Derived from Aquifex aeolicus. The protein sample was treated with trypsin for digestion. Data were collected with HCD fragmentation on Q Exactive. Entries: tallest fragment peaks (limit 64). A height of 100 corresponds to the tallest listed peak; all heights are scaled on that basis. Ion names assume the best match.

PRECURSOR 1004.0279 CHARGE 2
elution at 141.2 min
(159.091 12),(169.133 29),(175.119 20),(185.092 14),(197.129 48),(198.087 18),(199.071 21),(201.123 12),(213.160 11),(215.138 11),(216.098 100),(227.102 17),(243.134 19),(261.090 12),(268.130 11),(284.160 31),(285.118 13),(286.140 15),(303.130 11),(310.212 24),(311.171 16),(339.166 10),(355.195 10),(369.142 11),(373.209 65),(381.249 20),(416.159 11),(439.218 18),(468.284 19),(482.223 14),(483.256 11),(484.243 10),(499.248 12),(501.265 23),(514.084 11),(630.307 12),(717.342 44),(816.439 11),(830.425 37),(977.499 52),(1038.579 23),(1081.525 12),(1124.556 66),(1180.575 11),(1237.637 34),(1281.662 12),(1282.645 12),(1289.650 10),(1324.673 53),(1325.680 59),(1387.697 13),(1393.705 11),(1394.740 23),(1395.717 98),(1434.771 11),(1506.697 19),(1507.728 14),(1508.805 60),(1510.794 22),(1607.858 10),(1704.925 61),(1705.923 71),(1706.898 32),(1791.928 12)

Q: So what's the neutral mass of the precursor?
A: The value is 2006.041 Da, the product of (m/z − 1.00728) and 2.

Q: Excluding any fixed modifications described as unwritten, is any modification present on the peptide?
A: No, there is none to report.

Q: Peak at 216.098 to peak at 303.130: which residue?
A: They sit 87.032 apart, and that matches serine (S) (residue mass 87.032).

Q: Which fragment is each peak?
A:
y3 373.209
y4 501.265
y5 630.307
y6 717.342
y7 830.425
y8 977.499
y9 1124.556
y10 1237.637
y11 1324.673
y12 1395.717
y13 1508.805
y14 1607.858
y15 1704.925
y16 1791.928
b2 216.098
b3 303.130
b5 499.248
y3-H2O 355.195
y4-H2O 483.256
y4-NH3 484.243
b2-H2O 198.087
b2-NH3 199.071
b3-H2O 285.118
b5-NH3 482.223
int. PV-CO 169.133
int. SP 185.092
int. PV 197.129
int. SL 201.123
int. VI 213.160
int. PE 227.102
int. TSP-H2O 268.130
int. SPV 284.160
int. TSP 286.140
int. PVI 310.212
int. PVIA 381.249
int. PVIAS 468.284
y11 iso1 1325.680
y15 iso1 1705.923

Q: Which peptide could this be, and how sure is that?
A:
- NTSPVIASLFFLSEQPEK (firm)